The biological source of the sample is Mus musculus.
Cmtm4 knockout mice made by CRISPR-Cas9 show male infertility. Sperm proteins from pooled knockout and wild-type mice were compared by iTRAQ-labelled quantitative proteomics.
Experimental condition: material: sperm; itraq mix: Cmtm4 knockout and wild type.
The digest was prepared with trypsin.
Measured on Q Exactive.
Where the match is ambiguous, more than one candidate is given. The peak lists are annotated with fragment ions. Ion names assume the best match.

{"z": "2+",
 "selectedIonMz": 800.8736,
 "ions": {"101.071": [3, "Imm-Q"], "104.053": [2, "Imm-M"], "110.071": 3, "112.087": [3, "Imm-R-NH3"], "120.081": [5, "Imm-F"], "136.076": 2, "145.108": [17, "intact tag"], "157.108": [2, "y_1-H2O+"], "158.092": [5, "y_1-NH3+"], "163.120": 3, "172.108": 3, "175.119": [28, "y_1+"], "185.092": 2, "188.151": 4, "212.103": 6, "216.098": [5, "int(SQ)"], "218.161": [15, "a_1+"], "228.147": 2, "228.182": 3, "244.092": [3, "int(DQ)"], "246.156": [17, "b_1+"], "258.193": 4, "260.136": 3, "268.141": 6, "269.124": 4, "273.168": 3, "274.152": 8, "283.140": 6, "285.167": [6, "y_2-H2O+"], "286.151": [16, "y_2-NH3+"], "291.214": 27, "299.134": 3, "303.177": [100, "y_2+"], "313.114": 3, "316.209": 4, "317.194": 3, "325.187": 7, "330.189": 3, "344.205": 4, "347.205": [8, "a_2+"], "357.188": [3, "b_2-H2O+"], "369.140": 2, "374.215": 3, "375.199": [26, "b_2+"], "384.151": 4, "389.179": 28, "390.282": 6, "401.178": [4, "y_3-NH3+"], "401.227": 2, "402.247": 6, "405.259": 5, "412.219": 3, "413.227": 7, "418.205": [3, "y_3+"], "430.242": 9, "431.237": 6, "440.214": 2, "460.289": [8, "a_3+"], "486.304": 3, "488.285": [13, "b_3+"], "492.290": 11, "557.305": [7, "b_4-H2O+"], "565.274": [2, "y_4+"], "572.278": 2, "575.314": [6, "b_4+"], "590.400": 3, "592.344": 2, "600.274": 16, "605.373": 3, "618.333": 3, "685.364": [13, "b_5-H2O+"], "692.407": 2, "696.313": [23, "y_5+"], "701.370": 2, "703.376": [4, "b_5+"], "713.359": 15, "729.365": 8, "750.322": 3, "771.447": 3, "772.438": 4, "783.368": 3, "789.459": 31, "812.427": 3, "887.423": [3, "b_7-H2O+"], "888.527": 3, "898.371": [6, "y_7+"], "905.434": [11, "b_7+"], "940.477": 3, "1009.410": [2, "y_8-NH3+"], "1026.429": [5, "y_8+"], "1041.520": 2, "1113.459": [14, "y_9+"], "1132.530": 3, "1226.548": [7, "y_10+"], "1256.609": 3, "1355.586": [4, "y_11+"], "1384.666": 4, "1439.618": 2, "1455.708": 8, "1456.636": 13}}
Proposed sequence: (+144.10)-TELSQSDMFDQR (near certain)
Molecular formula: C63[13C]3H105N18[15N]O25S; Monoisotopic mass: 1599.7321 Da; Explained intensity: 53%; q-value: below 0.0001; Species: Mus musculus; Observed mass: 1599.733 Da